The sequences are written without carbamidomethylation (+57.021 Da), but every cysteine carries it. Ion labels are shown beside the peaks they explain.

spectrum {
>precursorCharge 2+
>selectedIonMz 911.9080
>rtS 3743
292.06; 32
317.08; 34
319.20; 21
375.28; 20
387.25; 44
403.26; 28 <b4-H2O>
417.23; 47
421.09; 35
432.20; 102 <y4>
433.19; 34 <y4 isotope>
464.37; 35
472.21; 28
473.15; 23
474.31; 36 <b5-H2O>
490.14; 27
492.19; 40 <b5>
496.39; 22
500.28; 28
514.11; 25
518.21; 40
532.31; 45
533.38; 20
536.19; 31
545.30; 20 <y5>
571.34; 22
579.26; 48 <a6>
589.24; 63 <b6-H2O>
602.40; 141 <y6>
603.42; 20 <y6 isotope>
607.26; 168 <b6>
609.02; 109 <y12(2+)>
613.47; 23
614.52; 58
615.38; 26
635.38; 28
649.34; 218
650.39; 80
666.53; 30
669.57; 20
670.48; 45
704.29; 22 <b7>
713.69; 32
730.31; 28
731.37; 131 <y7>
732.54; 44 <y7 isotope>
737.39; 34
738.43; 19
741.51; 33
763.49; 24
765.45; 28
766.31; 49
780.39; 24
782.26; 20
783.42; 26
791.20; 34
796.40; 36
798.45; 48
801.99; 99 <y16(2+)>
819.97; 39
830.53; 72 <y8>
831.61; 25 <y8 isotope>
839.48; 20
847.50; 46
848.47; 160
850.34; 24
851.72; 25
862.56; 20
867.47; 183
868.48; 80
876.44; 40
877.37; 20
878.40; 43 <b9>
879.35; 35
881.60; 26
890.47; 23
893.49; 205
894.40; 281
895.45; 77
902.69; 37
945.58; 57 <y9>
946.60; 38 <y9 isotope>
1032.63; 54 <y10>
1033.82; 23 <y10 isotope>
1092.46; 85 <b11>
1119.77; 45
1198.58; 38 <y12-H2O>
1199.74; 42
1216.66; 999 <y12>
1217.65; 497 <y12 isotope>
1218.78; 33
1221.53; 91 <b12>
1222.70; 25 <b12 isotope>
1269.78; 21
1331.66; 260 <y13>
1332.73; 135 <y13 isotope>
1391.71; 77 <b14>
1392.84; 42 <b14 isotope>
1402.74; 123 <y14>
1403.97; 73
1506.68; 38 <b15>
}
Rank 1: GYAEADPSSDVEGLDAAR [0.99]
Modifications: none | Formula: C75H115N21O32 | Precursor mass error: -0.1 ppm | Bonds covered: 13 of 17 | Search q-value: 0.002 | Precursor neutral mass: 1821.801 Da | Peptide ends: one end was not made by the enzyme | Residues the ladder does not order: G1-Y2, A3-E4, A16-R18

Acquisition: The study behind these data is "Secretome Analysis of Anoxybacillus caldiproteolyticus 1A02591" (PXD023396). Species: Thermaerobacillus caldiproteolyticus. The sample: strain: 1A02591; material: culture supernatant (secretome); medium: casein medium (0.3% casein, 0.2% yeast extract, artificial seawater, pH 7.5); time: 12 h growth at 55°C; extract: TCA/acetone precipitated proteins, trypsin digest; genome: JAEILW000000000. The sample was digested using trypsin. For these measurements the instrument was LTQ Orbitrap Elite and fragmentation was done by CID. Fragment tolerance: 0.5 m/z.